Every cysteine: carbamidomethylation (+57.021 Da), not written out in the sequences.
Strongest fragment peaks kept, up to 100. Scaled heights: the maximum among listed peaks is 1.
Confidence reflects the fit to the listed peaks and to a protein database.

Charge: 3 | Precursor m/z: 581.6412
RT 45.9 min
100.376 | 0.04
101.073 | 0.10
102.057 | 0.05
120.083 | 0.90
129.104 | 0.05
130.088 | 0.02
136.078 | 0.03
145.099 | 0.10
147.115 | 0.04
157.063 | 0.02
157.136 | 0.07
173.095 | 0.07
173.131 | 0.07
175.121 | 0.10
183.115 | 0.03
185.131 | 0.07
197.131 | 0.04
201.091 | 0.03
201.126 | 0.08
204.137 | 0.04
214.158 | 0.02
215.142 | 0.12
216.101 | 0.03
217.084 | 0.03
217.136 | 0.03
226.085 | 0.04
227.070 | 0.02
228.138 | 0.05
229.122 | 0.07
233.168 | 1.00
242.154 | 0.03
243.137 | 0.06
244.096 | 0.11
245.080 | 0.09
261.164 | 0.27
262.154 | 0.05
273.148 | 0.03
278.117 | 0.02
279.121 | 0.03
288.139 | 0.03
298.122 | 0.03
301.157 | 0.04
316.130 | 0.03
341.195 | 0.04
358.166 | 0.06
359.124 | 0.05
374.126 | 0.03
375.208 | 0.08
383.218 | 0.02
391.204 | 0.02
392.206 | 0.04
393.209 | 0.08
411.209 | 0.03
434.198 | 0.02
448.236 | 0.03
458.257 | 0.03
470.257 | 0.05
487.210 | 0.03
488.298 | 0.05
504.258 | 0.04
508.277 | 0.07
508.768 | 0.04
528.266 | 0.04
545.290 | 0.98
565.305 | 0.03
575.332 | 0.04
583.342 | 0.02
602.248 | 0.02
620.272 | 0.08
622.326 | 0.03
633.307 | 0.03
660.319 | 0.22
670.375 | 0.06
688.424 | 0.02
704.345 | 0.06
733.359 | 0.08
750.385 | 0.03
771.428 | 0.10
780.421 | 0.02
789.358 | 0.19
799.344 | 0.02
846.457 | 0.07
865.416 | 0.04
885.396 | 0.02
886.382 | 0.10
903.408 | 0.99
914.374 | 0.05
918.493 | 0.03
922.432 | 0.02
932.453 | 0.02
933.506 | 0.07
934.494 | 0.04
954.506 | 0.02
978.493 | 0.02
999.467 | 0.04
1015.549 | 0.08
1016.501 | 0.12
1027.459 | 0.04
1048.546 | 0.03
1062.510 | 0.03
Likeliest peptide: TAQLAENPFTSISHAR - 99%
Molecular formula: C75H119N23O25
Calculated mass: 1741.8747 Da
Mass error: +15.5 ppm
Intensity explained: 20%
Cleavages seen: 11 of 15
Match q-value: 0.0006
From protein: Tyrosine recombinase XerC (codV, A0A1D2LY77)
Position in protein: 90-105
Taxon: Brochothrix thermosphacta
Identified fragments: 101.073 = immonium Q, 102.057 = immonium E, 120.083 = immonium F, 145.099 = a2, 173.095 = b2, 175.121 = y1, 301.157 = b3, 383.218 = y3, 470.257 = y4, 508.277 = y9++, 565.305 = y10++, 583.342 = y5, 670.375 = y6, 771.428 = y7, 918.493 = y8, 1015.549 = y9
Probable second peptide in the scan: FLNEDPWSR (2+, m/z 582.29): 261.164 = b2, 262.154 = y2, 375.208 = b3, 448.236 = y3, 545.290 = y4, 660.319 = y5, 903.408 = y7, 1016.501 = y8

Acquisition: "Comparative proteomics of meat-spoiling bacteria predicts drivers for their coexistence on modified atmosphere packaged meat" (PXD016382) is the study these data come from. Experimental condition: material: bacterial cells; medium: meat simulation medium; time: exponential growth phase. The digest was prepared with trypsin. Instrument used: Q Exactive HF-X. Fragmentation used: HCD.